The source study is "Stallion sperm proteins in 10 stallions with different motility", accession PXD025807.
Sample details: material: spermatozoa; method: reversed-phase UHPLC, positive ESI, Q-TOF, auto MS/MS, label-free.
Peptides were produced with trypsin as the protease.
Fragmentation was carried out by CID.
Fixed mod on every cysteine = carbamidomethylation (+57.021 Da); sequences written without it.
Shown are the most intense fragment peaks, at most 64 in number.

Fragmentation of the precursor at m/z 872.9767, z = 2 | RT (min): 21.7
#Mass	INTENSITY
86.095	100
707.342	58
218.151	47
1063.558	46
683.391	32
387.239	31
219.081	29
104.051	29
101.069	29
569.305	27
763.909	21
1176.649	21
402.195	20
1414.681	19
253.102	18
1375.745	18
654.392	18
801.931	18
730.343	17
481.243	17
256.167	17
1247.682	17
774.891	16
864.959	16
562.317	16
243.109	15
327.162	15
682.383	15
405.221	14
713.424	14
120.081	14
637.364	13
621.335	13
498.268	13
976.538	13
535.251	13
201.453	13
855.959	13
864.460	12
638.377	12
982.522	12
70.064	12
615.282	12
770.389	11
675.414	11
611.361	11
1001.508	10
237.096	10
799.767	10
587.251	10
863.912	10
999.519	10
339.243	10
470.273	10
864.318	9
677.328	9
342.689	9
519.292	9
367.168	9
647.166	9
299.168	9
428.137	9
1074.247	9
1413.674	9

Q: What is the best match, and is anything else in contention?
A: {"AALNQALSSDVLGSTVAK": "almost certain, 99%"}

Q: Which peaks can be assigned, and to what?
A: 86.10 imm(L/I), 218.15 y2, 256.17 b3, 470.27 a5, 481.24 b5-NH3, 498.27 b5, 562.32 y6, 569.31 b6, 654.39 a7, 675.41 y7, 682.38 b7, 801.93 y16^2, 864.46 precursor-NH3^2, 864.96 precursor-NH3^2 iso1, 976.54 y10, 1063.56 y11, 1176.65 y12, 1247.68 y13, 1375.75 y14

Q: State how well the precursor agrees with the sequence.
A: The calculated m/z equals 872.9756; accordingly, the error equals +1.2 ppm.

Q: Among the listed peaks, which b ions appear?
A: b3, b5, b6 and b7.

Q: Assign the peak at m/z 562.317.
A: You are looking at y6 at m/z 562.317, which corresponds to the last 6 residues (GSTVAK), charge 1+.